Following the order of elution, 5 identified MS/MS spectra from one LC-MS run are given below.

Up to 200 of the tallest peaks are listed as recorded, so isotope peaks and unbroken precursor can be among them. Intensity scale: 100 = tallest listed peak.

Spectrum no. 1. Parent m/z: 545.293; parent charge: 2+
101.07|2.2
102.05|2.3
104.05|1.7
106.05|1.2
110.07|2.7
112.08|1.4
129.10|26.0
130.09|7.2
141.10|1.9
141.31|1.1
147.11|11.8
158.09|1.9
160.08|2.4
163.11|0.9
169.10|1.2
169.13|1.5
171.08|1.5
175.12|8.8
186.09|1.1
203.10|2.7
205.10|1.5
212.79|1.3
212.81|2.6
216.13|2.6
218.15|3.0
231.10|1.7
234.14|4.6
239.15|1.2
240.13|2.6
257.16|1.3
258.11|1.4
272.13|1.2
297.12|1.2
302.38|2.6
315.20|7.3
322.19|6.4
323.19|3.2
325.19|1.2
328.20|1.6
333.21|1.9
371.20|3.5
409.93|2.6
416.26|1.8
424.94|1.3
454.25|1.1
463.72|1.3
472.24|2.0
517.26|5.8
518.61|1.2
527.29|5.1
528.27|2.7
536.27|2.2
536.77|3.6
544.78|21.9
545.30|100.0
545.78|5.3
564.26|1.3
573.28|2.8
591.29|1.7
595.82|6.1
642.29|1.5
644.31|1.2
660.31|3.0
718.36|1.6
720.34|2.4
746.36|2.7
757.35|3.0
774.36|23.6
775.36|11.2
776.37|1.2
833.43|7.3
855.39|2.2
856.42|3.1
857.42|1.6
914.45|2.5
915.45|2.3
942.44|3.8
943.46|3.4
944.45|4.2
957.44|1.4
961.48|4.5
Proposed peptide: KQLEEEVSK
Estimated probability: 0.99
Other possibilities: -
Peak identities: 147.11 = y1, 234.14 = y2, 333.21 = y3, 591.29 = y5, 720.34 = y6, 833.43 = y7, 961.48 = y8, 257.16 = b2, 856.42 = b7, 472.24 = b8^2+, 129.10 = y1-H2O, 130.09 = y1-NH3, 216.13 = y2-H2O, 315.20 = y3-H2O, 573.28 = y5-H2O, 944.45 = y8-NH3, 239.15 = b2-H2O, 240.13 = b2-NH3, 463.72 = b8-NH3^2+, 536.77 = precursor-NH3^2+, 101.07 = imm(Q), 102.05 = imm(E), 857.42 = b7 iso1

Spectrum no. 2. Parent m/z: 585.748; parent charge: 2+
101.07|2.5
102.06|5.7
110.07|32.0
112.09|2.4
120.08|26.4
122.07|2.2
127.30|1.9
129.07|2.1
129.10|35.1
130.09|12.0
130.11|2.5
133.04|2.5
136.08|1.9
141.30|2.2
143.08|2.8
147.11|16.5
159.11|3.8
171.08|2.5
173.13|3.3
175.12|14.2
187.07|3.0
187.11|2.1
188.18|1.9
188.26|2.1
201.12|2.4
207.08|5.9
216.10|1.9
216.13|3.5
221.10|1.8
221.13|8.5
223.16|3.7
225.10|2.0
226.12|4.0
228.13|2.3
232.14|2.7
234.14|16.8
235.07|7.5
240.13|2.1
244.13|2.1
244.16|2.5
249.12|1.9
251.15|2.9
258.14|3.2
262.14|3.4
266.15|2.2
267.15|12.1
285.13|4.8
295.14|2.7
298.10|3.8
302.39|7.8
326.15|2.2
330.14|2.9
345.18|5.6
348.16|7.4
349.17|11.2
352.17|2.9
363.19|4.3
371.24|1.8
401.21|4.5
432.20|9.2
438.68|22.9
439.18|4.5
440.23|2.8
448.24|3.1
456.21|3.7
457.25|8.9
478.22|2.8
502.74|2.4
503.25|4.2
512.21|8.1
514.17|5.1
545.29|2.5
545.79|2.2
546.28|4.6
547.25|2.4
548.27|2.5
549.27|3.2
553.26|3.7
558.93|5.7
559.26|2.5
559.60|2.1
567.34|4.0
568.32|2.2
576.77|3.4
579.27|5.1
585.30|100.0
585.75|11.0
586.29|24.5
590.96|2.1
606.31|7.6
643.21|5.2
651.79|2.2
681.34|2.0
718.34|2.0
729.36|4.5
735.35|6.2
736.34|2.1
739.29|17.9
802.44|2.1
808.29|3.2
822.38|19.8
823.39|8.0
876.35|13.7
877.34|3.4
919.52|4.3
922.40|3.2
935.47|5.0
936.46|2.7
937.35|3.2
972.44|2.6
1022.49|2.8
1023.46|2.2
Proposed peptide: FFHC(+57.02)TDESK
Estimated probability: 0.99
Other possibilities: -
Peak identities: 147.11 = y1, 234.14 = y2, 363.19 = y3, 478.22 = y4, 579.27 = y5, 739.29 = y6, 876.35 = y7, 438.68 = y7^2+, 512.21 = y8^2+, 295.14 = b2, 432.20 = b3, 937.35 = b7, 129.10 = y1-H2O, 130.09 = y1-NH3, 216.13 = y2-H2O, 345.18 = y3-H2O, 267.15 = a2, 585.75 = precursor^2+, 514.17 = HC(+57.02)TD internal, 102.06 = imm(E), 110.07 = imm(H), 120.08 = imm(F), 133.04 = imm(C(cam)), 130.11 = y1-H2O iso1, 439.18 = y7^2+ iso1, 877.34 = y7 iso1
Likely interfering peptide: M(+15.99)SISEGTVSDK [z=2] - 235.07 = b2, 262.14 = y2, 348.16 = b3, 349.17 = y3, 448.24 = y4, 606.31 = y6, 735.35 = y7, 822.38 = y8, 935.47 = y9, 1022.49 = y10

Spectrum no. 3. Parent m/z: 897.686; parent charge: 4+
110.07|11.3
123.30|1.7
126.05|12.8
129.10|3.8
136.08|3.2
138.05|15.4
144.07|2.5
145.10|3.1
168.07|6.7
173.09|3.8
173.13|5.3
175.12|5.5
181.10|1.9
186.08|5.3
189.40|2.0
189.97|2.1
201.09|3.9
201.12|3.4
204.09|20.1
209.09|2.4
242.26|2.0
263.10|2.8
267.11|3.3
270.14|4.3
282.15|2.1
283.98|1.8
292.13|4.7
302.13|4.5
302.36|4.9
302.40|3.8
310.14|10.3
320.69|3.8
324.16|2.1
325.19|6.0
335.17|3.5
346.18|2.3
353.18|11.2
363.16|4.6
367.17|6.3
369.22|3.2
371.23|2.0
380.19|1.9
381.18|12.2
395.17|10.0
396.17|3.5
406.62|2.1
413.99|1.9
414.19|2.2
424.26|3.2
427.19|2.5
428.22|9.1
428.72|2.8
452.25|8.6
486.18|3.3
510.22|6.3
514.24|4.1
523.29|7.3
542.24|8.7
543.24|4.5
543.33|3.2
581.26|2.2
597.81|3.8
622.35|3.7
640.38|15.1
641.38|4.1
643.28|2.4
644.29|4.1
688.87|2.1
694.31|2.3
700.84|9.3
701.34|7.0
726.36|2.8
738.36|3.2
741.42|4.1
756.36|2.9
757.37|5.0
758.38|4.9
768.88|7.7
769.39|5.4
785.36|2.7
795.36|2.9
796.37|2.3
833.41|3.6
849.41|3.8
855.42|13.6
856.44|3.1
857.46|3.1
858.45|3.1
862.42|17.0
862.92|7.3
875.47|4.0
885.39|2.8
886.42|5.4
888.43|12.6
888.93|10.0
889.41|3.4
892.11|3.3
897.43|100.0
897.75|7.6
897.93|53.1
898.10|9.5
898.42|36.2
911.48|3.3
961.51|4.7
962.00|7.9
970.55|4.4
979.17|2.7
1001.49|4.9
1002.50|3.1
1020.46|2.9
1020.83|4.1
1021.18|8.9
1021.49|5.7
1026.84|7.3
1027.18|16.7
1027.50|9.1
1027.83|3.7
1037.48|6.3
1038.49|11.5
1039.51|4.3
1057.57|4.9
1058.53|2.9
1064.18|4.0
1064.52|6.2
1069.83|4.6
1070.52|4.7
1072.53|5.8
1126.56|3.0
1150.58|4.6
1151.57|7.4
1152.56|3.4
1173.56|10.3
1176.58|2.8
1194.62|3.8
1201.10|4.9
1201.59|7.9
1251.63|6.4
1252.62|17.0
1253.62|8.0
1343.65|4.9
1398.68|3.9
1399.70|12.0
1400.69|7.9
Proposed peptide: (-17.03)-QPTAEGSGSDTHSVESLTAQNLSLHSGTATPPLTGR
Estimated probability: 0.90
Other possibilities: -
Peak identities: 175.12 = y1, 543.33 = y5, 640.38 = y6, 320.69 = y6^2+, 741.42 = y7, 1057.57 = y11, 1194.62 = y12, 597.81 = y12^2+, 875.47 = y17^2+, 961.51 = y19^2+, 1026.84 = y31^3+, 209.09 = b2, 310.14 = b3, 381.18 = b4, 510.22 = b5, 688.87 = y14-H2O^2+, 292.13 = b3-H2O, 363.16 = b4-H2O, 181.10 = a2, 282.15 = a3, 353.18 = a4, 270.14 = PTA internal, 302.13 = TAE internal, 369.22 = PLTG internal, 543.24 = PTAEGS internal, 110.07 = imm(H), 641.38 = y6 iso1, 962.00 = y19^2+ iso1, 1027.18 = y31^3+ iso1
Likely interfering peptide: GAEHFTIELTEENFR [z=2] - 395.17 = b4, 542.24 = b5, 643.28 = b6, 694.31 = y5, 756.36 = b7, 795.36 = y6, 1037.48 = y8, 1150.58 = y9, 1251.63 = y10, 1398.68 = y11

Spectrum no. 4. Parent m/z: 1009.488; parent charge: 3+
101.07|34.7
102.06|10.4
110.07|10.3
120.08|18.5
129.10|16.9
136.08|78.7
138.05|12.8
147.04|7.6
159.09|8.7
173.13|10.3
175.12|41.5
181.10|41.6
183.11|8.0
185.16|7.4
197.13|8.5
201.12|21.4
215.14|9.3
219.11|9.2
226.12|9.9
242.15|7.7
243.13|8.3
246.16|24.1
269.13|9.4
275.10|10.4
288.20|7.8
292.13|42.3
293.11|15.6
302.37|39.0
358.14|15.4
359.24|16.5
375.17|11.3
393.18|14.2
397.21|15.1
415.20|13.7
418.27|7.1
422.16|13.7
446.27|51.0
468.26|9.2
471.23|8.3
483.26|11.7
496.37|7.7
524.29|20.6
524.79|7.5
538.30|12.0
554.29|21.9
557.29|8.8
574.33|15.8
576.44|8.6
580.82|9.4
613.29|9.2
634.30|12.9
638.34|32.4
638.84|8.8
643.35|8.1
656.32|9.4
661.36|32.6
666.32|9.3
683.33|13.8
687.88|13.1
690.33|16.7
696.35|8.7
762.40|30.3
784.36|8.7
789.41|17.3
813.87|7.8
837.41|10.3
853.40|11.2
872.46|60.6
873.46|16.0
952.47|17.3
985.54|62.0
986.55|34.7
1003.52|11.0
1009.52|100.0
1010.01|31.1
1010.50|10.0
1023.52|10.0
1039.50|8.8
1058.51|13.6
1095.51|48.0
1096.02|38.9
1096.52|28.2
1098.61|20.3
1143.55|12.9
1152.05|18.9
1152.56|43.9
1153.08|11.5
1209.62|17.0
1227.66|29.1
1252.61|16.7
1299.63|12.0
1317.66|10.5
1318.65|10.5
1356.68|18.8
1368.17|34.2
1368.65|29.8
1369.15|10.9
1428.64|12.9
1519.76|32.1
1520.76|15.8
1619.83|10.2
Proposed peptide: YQTMSILPMELYKEFAEYVTNHYR
Estimated probability: 0.90
Other possibilities: -
Peak identities: 175.12 = y1, 690.33 = y5, 789.41 = y6, 952.47 = y7, 1152.56 = y9, 1299.63 = y10, 1428.64 = y11, 1095.51 = y17^2+, 1152.05 = y18^2+, 1317.66 = y21^2+, 1368.17 = y22^2+, 292.13 = b2, 393.18 = b3, 837.41 = b7, 1143.55 = y18-NH3^2+, 275.10 = b2-NH3, 375.17 = b3-H2O, 1003.52 = precursor-H2O^3+, 358.14 = PME internal, 471.23 = LPME internal, 634.30 = PMELY internal, 101.07 = imm(Q), 102.06 = imm(E), 110.07 = imm(H), 120.08 = imm(F), 136.08 = imm(Y), 1096.02 = y17^2+ iso1, 1096.52 = y17^2+ iso2

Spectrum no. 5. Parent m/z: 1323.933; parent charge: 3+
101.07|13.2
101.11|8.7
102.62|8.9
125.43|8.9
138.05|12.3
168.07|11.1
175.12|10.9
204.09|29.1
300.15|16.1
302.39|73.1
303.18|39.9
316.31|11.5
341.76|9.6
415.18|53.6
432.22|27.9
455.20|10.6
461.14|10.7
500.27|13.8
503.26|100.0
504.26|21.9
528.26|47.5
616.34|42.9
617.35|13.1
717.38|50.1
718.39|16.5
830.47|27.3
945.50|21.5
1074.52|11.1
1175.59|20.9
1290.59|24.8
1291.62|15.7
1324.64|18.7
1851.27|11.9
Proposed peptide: DAIDIISDLESWNDELSQQMNDFDTEDLTIAEQR
Estimated probability: 0.90
Other possibilities: -
Peak identities: 175.12 = y1, 303.18 = y2, 432.22 = y3, 503.26 = y4, 616.34 = y5, 717.38 = y6, 830.47 = y7, 945.50 = y8, 1175.59 = y10, 1290.59 = y11, 300.15 = b3, 415.18 = b4, 528.26 = b5, 500.27 = a5, 461.14 = DTED internal, 101.07 = imm(Q), 504.26 = y4 iso1, 617.35 = y5 iso1, 718.39 = y6 iso1, 1291.62 = y11 iso1

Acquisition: The study covers Mus musculus and Rattus norvegicus. Cleaved with trypsin. Which fragmentation method? HCD.